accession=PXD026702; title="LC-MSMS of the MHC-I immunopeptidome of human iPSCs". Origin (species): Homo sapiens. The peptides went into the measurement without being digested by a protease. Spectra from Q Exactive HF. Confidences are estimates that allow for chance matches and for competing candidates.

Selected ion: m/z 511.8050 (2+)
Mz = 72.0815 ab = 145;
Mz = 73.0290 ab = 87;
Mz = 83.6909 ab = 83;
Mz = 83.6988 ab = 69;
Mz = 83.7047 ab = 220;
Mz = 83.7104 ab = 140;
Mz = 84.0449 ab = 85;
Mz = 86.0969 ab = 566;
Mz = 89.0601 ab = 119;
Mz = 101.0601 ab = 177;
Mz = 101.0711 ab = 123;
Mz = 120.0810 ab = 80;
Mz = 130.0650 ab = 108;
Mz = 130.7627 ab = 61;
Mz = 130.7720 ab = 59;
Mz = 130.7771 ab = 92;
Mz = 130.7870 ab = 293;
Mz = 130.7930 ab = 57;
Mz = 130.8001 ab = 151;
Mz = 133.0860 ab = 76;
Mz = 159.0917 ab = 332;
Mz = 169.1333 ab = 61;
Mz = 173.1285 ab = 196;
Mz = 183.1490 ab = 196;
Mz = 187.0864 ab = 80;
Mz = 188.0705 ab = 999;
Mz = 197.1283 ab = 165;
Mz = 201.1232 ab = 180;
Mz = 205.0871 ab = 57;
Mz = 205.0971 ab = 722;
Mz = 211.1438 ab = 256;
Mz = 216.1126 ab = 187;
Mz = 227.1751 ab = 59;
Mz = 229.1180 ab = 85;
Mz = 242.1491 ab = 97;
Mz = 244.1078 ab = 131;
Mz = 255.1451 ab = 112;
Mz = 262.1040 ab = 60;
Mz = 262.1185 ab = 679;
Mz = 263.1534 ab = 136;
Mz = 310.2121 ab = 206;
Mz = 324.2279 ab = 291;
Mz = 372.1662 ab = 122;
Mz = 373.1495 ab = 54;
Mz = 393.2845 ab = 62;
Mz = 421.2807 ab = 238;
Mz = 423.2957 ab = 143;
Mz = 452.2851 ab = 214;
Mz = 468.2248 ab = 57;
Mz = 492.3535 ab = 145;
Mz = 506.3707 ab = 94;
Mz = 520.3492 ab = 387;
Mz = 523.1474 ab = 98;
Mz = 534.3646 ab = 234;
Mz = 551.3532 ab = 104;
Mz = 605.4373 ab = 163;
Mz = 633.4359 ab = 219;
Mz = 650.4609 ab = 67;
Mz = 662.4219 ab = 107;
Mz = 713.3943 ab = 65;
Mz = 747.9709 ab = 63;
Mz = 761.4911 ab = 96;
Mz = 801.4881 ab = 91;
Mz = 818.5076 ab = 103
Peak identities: y1 205.0971, y2 262.1185, y6 713.3943, b2 197.1283, b3 310.2121, b5 520.3492, b6 633.4359, b7 761.4911, b8 818.5076, y1-H2O 187.0864, y2-H2O 244.1078, y3-H2O 372.1662, y3-NH3 373.1495, b8-NH3 801.4881, a2 169.1333, a5 492.3535, a6 605.4373, int(LPL) 324.2279, int(PLPL) 421.2807, int(PLLQ) 452.2851, int(PLPLL) 534.3646, int(PLPLLQ) 662.4219, Imm-V 72.0815, Imm-Q-NH3 84.0449, Imm-L/I 86.0969, Imm-Q 101.0711, Imm-W 159.0917
Proposed peptides:
1. VPLPLLQGW 0.99
Monoisotopic mass: 1021.5961 Da | Error: -0.6 ppm | Explained intensity: 53% | Backbone bonds with an ion: 6 of 8 | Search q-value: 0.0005 | Source protein: Protein MAL2 (MAL2, Q969L2) | Position in protein: 59-67 | Order not fixed by the main ion series: V1-P2, P4-L5